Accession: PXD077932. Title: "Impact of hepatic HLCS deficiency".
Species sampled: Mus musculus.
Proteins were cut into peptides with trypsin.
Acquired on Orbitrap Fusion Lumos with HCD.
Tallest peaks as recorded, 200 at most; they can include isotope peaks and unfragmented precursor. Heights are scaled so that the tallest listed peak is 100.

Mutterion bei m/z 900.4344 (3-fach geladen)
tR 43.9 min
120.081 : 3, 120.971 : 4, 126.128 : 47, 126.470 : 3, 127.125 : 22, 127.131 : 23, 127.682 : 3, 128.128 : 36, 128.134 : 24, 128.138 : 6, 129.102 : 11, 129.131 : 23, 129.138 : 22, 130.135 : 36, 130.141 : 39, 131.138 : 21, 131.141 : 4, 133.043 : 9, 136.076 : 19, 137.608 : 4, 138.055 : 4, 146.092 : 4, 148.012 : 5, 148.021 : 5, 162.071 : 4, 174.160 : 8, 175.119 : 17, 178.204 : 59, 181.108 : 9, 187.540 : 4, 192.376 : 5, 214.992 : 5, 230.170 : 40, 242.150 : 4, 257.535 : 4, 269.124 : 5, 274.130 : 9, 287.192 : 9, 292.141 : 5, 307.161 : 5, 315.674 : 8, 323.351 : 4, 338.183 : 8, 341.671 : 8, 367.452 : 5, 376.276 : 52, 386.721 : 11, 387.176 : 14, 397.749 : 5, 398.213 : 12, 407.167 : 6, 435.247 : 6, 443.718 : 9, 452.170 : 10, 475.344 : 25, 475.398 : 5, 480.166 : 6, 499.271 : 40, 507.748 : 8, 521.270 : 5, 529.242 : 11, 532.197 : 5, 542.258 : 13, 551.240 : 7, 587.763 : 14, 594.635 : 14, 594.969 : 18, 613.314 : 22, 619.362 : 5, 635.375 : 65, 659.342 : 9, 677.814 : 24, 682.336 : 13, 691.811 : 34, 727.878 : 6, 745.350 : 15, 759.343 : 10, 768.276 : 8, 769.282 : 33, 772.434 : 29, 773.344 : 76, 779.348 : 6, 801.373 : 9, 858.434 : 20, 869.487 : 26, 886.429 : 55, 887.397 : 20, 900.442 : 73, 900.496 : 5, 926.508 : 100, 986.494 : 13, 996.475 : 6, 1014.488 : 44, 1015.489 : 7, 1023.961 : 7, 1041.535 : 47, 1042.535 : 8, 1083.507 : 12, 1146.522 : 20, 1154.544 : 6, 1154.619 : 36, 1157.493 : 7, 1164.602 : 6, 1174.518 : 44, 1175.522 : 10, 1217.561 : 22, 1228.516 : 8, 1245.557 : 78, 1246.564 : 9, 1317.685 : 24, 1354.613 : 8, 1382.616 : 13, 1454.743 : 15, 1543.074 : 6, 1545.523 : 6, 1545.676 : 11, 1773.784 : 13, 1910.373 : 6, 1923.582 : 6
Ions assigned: 126.128 -> tag reporter, 127.125 -> tag reporter, 127.131 -> tag reporter, 128.128 -> tag reporter, 128.134 -> tag reporter, 128.138 -> tag reporter, 129.131 -> tag reporter, 129.138 -> tag reporter, 130.135 -> tag reporter, 130.141 -> tag reporter, 131.138 -> tag reporter, 131.141 -> tag reporter, 133.043 -> C(cam) immonium, 136.076 -> Y immonium, 230.170 -> cleaved tag, 242.150 -> int(IQ), 287.192 -> b1, 292.141 -> int(GPH), 376.276 -> y1, 386.721 -> y4²⁺, 407.167 -> int(DGPH), 435.247 -> y5²⁺, 452.170 -> int(GPHC[+57.0215]), 475.344 -> y2, 499.271 -> b3, 521.270 -> y7²⁺, 529.242 -> int(HYID), 532.197 -> int(C[+57.0215]AHY), 613.314 -> b4, 635.375 -> y3, 659.342 -> y9²⁺, 691.811 -> b10²⁺, 727.878 -> y10²⁺, 745.350 -> a5, 772.434 -> y4, 773.344 -> b5, 858.434 -> a6, 869.487 -> y5, 886.429 -> b6, 887.397 -> b13²⁺, 926.508 -> y6, 986.494 -> a7, 996.475 -> b7-H2O, 1014.488 -> b7, 1015.489 -> b7 isotope, 1023.961 -> b16-H2O²⁺, 1041.535 -> y7, 1042.535 -> y7 isotope, 1146.522 -> a8, 1154.619 -> y8, 1157.493 -> b8-NH3, 1174.518 -> b8, 1175.522 -> b8 isotope, 1217.561 -> a9, 1245.557 -> b9, 1246.564 -> b9 isotope, 1317.685 -> y9, 1354.613 -> a10, 1382.616 -> b10, 1454.743 -> y10, 1545.676 -> b11, 1773.784 -> b13
Potential peptides:
1. [+229.1629]-GPDNC[+57.0215]IQC[+57.0215]AHYIDGPHC[+57.0215]VK[+229.1629] [99%]
Mods: a TMT 6/10/11-plex tag on the N-terminus, carbamidomethylation on C5, carbamidomethylation on C8, carbamidomethylation on C17 and a TMT 6/10/11-plex tag on K19
Calculated mass: 2698.2820 Da
Matched intensity: 72%
Bonds covered: 17 of 18
From protein: Epidermal growth factor receptor (Egfr, Q01279)
Protein positions: 575-593
Organism: Mus musculus
Precursor neutral mass: 2698.281 Da